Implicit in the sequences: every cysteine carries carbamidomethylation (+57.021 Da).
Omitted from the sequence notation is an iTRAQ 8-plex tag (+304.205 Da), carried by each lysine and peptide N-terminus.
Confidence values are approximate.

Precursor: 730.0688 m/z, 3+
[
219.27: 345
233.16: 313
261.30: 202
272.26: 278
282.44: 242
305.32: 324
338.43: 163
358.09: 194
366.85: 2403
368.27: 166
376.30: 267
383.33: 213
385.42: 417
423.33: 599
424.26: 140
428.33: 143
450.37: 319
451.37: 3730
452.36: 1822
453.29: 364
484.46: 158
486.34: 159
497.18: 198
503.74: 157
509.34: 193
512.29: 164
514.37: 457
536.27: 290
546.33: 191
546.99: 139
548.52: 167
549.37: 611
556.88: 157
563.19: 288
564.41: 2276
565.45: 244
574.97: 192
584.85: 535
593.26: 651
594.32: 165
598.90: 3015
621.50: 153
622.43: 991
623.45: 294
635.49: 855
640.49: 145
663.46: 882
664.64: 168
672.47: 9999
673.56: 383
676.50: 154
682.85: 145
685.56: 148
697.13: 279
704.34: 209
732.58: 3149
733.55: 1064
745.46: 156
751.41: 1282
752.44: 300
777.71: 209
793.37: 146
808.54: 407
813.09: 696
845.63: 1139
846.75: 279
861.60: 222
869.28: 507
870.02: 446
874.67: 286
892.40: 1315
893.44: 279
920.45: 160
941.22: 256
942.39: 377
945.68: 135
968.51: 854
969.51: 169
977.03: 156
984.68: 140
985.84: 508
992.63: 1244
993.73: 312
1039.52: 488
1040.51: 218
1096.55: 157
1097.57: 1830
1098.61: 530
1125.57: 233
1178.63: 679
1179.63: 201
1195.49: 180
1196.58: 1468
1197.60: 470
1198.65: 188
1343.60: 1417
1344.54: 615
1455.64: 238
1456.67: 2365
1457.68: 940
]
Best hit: FGLEGCEVM(+15.99)IPALK (very high, 99%)
Residues the ladder does not order: F1-L3
Fragment assignments:
* 366.85 = y4^2
* 423.33 = y5^2
* 451.37 = y1
* 549.37 = b7^2
* 564.41 = y2
* 565.45 = y2+i
* 598.90 = b8^2
* 622.43 = b3
* 623.45 = b3+i
* 635.49 = y3
* 663.46 = b9-H2O^2
* 672.47 = b9^2
* 732.58 = y4
* 733.55 = y4+i
* 751.41 = b4
* 752.44 = b4+i
* 808.54 = b5
* 813.09 = b12^2
* 845.63 = y5
* 846.75 = y5+i
* 968.51 = b6
* 969.51 = b6+i
* 992.63 = y6
* 993.73 = y6+i
* 1097.57 = b7
* 1098.61 = b7+i
* 1178.63 = b8-H2O
* 1179.63 = b8-H2O+i
* 1196.58 = b8
* 1197.60 = b8+i
* 1343.60 = b9
* 1344.54 = b9+i
* 1456.67 = b10
* 1457.68 = b10+i

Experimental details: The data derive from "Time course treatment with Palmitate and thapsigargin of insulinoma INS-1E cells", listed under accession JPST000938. The sample was sourced from Rattus rattus. The sample: material: INS-1E insulinoma cells; strain: INS-1E. Digestion protease: trypsin. Which instrument and fragmentation? LTQ Orbitrap Velos and CID. The fragment scans are low resolution (about ±0.5 m/z).